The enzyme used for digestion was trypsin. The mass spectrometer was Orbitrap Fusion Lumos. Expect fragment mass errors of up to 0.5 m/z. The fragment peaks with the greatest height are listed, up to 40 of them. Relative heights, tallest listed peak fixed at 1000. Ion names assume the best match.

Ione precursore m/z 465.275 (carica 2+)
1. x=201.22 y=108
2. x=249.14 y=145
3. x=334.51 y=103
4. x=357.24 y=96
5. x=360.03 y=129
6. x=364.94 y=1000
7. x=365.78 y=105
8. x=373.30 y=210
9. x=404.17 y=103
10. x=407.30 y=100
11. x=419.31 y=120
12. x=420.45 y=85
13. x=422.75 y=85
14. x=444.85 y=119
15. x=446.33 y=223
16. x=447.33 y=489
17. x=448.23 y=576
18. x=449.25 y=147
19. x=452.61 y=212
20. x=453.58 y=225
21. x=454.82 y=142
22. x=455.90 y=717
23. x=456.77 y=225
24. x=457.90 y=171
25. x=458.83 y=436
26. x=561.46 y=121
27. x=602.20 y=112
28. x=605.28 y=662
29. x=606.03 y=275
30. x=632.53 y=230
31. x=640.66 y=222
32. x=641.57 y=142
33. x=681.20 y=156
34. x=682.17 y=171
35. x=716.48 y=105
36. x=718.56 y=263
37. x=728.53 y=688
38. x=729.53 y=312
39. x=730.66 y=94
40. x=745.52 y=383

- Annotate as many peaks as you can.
  373.30 is y7^2, 446.33 is y4, 455.90 is prec-H2O^2, 561.46 is y5, 632.53 is y6, 745.52 is y7

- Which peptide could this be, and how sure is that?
  * ALLADLTGR (prob. 98%)